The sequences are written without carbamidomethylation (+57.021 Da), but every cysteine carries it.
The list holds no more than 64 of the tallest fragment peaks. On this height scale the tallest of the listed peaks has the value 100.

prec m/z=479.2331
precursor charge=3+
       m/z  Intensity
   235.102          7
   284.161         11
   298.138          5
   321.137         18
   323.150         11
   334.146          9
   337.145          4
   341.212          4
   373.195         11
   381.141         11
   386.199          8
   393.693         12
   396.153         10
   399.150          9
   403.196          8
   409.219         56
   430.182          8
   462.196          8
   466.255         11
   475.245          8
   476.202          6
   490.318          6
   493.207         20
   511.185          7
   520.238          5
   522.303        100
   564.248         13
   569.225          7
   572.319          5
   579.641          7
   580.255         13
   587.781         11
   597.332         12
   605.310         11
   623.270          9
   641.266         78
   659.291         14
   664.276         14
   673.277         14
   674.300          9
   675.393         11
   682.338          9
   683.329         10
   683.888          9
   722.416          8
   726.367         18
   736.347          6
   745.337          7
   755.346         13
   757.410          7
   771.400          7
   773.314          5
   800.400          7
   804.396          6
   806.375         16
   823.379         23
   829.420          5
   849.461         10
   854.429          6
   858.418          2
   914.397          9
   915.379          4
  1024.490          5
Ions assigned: 522.303 y_4; 641.266 b_6; 409.219 y_3; 321.137 b_6^2; 682.338 y_5; 914.397 b_8; 623.270 b_6-H2O; 736.347 b_7-H2O
Suggested sequence: LMHSGDLCLSFR
How sure: high, 90%
Modified residues: only the fixed ones
Formula: C61H98N18O18S2
Monoisotopic mass: 1434.6748 Da
Precursor mass error: +1.9 ppm
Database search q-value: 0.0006
From protein: Nephronectin (NPNT, Q6UXI9)
Residues: 475-486

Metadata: organism=Homo sapiens. The enzyme used for digestion was trypsin. Instrument: timsTOF Pro. These are deconvoluted peaks, so an ion of higher charge, the precursor included, can appear at its 1+ m/z.